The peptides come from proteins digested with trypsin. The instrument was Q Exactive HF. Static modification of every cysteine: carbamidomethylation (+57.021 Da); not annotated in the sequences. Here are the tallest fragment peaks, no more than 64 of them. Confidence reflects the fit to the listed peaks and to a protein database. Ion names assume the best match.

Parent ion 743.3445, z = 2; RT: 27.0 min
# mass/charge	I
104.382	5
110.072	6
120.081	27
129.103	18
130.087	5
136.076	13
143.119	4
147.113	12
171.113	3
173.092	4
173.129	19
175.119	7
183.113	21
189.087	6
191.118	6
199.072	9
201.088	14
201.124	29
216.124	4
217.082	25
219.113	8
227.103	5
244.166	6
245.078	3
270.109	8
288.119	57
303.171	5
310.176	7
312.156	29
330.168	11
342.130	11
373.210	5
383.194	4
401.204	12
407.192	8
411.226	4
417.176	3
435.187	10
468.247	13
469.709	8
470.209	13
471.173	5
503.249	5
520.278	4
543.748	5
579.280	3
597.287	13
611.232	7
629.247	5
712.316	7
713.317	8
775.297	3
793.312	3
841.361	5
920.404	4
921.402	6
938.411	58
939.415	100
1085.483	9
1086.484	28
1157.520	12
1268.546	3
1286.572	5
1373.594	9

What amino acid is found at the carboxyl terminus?
It is lysine (K).

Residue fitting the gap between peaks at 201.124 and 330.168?
Difference 129.044, in line with glutamate (E) (residue mass 129.043).

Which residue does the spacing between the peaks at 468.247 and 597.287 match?
Observed difference: 129.040. Matching residue: glutamate (E). Residue mass: 129.043.

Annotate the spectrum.
- 147.11: y1 +K
- 310.18: y2 +Y
- 411.23: y3 +T
- 468.25: y4 +G
- 597.29: y5 +E
- 712.32: y6 +D
- 841.36: y7 +E
- 938.41: y8 +P
- 469.71: y8^2
- 1085.48: y9 +F
- 201.12: b2 +IS
- 330.17: b3 +E
- 401.20: b4 +A
- 129.10: y1-18
- 130.09: y1-17
- 579.28: y5-18
- 920.40: y8-18
- 1268.55: y11-17
- 183.11: b2-18
- 312.16: b3-18
- 383.19: b4-18
- 173.13: a2
- 373.21: a4
- 173.09: int EA-28
- 189.09: int SE-28
- 191.12: int AF-28
- 199.07: int SE-18
- 201.09: int EA
- 217.08: int SE
- 219.11: int AF
- 227.10: int PE
- 245.08: int ED
- 270.11: int SEA-18
- 288.12: int SEA
- 342.13: int PED
- 435.19: int SEAF
- 471.17: int PEDE
- 629.25: int PEDEGT
- 120.08: imm(F)
- 136.08: imm(Y)

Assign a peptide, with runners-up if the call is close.
  ISEAFPEDEGTYK (secure, 99%)